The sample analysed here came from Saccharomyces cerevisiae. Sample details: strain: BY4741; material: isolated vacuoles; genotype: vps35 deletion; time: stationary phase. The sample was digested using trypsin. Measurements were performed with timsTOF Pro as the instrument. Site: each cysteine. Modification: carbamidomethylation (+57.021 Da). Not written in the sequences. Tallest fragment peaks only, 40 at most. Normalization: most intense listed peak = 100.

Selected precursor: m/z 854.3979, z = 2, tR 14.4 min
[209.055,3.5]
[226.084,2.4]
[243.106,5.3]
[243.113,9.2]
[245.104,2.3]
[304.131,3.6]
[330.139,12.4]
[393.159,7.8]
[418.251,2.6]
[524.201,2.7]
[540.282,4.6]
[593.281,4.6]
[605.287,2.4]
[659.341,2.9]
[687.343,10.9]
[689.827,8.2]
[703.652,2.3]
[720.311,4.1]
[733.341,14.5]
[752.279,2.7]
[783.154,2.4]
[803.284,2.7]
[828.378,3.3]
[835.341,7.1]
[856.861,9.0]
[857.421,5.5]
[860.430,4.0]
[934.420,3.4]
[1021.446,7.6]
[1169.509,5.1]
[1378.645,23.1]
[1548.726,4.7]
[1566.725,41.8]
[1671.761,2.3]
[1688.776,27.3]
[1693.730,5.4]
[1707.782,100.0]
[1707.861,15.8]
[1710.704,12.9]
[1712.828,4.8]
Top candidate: NQSPIFSVDDEQNSK (confidence 99%)
Chemical formula: C71H110N20O29 | Calculated monoisotopic mass: 1706.7748 Da | Precursor error: +3.8 ppm | Bonds covered: 7 of 14 | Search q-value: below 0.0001 | From protein: Ribonuclease T2-like (RNY1, Q02933) | Position in protein: 409-423 | Residues whose order the peaks leave open: N1-Q2, P4-I5, S7-V8, E11-K15
Fragment annotation:
precursor	1707.782
y_12	1378.645
y_13++	733.341
b_3	330.139
b_6	687.343
y_12++	689.827
y_9	1021.446
y_7	835.341
b_2	243.106
b_5	540.282
y_6	720.311
PIFSVD internal	659.341
y_5	605.287
b_2-NH3	226.084